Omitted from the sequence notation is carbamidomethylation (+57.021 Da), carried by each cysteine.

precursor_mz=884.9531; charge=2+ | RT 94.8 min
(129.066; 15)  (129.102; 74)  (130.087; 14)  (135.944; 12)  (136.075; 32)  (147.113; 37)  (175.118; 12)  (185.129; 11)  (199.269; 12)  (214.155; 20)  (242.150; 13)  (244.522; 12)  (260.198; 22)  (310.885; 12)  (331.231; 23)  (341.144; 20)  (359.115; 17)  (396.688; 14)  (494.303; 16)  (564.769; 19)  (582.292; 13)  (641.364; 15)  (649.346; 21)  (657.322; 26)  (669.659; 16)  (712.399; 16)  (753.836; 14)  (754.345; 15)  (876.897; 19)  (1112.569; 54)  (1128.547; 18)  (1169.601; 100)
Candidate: GAIDDKGPTMAAFYALK
Confidence: 0.99
Calculated monoisotopic mass: 1767.8866 Da
Precursor error: +2.9 ppm
Share of listed intensity explained: 76%
Bond coverage: 11 of 16
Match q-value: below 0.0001
Source protein: Dipeptidase PepV (BATR1942_12795, A0ABN3ZEQ4)
Protein's organism: Bacillus atrophaeus
Observed mass: 1767.892 Da
Residues whose order the peaks leave open: G1-A2, P8-A11
Fragment matches: 147.11 y1, 260.20 y2, 331.23 y3, 494.30 y4, 641.36 y5, 712.40 y6, 1112.57 y10, 1169.60 y11, 649.35 y12^2, 129.07 b2, 242.15 b3, 657.32 b7, 1128.55 b12, 564.77 b12^2, 129.10 y1-H2O, 130.09 y1-NH3, 582.29 b6-H2O, 214.16 a3, 185.13 internal AI, 136.08 Imm-Y

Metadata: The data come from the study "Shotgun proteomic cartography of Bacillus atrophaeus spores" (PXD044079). Biological source: Bacillus atrophaeus ATCC 9372. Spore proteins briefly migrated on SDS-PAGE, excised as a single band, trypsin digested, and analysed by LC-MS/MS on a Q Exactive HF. Sample conditions: strain: ATCC 9372; material: spores; extract: SDS-PAGE single band, trypsin digest. Protein cleavage by trypsin. Note that the instrument was Q Exactive HF.